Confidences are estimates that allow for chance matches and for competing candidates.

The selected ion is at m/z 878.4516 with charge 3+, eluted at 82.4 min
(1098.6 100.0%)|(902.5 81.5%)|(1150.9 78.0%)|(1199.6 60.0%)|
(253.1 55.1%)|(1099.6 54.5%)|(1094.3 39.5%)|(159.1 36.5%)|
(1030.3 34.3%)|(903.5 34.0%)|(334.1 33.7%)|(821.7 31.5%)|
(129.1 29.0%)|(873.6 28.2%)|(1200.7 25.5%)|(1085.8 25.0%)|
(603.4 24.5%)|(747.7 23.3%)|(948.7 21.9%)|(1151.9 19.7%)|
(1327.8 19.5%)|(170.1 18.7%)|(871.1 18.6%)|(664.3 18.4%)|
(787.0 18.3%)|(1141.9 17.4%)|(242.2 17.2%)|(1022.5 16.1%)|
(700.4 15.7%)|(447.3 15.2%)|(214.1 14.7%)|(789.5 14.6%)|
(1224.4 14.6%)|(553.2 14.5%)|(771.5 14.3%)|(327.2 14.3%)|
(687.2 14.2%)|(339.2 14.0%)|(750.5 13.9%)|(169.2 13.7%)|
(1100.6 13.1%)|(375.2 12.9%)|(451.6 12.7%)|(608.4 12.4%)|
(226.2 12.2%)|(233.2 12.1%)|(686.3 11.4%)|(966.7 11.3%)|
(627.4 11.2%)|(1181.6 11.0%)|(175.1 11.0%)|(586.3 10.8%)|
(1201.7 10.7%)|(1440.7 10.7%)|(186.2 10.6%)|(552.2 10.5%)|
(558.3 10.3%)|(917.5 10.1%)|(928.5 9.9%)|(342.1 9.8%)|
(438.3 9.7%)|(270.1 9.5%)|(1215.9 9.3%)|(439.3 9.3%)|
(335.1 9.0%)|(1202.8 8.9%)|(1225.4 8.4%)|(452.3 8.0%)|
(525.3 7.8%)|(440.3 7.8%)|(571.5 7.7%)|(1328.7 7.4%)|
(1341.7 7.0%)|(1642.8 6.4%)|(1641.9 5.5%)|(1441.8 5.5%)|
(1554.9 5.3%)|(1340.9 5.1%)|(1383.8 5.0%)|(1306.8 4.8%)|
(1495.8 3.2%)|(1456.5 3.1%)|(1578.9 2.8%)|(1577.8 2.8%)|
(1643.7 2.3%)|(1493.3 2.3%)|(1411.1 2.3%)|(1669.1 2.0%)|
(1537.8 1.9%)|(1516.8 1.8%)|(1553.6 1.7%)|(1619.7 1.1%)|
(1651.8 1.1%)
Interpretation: WM(ox)IQYNNLNLKTPVPSDIDISR
Chance of being right: 99%
Bond coverage: 14 of 21
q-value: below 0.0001
From protein: C-1-tetrahydrofolate synthase, cytoplasmic (MTHFD1, P11586)
Protein positions: 303-324
Organism: Homo sapiens
Neutral mass: 2632.333 Da
Order not shown by the fragments: N6-L8, P13-V14, P15-D17, I18-D19, I20-S21
Peak assignments: 159.1 (immonium W); 175.1 (y1); 334.1 (b2); 375.2 (y3); 447.3 (b3); 558.3 (b4-NH3); 586.3 (y5-NH3); 603.4 (y5); 664.3 (y12^2); 687.2 (y18^3); 700.4 (y6-H2O); 902.5 (y8); 903.5 (y8+i); 948.7 (y17^2); 1030.3 (y18^2); 1094.3 (y19^2); 1098.6 (y10); 1099.6 (y10+i); 1141.9 (y20-H2O^2); 1150.9 (y20^2); 1199.6 (y11); 1200.7 (y11+i); 1224.4 (y21^2); 1306.8 (b10); 1327.8 (y12); 1328.7 (y12+i); 1440.7 (y13); 1441.8 (y13+i); 1554.9 (y14)

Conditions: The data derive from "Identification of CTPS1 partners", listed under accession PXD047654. Sample source (organism): Homo sapiens. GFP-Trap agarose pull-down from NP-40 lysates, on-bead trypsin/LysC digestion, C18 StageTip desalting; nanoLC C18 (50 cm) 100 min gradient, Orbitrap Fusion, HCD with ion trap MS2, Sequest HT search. The sample: strain: HEK293T; material: cells; extract: GFP-Trap immunoprecipitate, on-bead tryptic digest. Protease used: trypsin. The mass spectrometer used was Orbitrap Fusion, with HCD as the fragmentation method. Expect fragment mass errors of up to 0.5 m/z.